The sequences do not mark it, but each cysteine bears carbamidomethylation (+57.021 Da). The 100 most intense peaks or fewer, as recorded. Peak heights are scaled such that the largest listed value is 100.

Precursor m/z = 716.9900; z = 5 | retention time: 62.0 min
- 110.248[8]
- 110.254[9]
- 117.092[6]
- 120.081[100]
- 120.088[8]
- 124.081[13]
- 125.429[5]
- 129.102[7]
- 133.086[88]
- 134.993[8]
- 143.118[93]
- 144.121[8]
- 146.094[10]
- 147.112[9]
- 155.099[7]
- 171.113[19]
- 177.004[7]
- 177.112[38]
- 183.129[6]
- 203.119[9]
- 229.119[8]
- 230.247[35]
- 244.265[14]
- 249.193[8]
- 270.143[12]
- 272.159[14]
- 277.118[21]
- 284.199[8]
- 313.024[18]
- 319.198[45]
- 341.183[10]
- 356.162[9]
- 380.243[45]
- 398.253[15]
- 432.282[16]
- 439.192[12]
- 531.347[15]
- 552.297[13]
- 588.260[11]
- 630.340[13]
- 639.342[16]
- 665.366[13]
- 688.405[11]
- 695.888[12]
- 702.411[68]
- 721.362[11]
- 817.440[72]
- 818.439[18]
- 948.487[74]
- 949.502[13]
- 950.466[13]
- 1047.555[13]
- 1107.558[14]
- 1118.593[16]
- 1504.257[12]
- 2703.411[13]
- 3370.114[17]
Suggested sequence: GITSVVPSHQATVLLFEPSNGTLLAVMDGNVITAK isolated at M+1, high
Chemical formula: C159H263N41O50S
Backbone bonds with an ion: 13 of 34
Protein match: Ketimine reductase mu-crystallin (CRYM, Q14894)
Position in protein: 84-118
Protein's organism: Homo sapiens
Fragment annotation: 120.081 imm(F), 129.102 y1-H2O+, 143.118 a2+, 144.121 a2+ isotope, 147.112 y1+, 171.113 b2+, 272.159 b3+, 277.118 internal FE, 284.199 internal LAV, 319.198 y3+, 341.183 b4-H2O+, 432.282 y4+, 531.347 y5+, 630.340 b13-H2O++, 639.342 b13++, 695.888 b14++, 702.411 y7+, 817.440 y8+, 818.439 y8+ isotope, 948.487 y9+, 1047.555 y10+, 1118.593 y11+

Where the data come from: Sample source (organism): Homo sapiens. The proteins were cleaved with trypsin. Precursors were fragmented using HCD.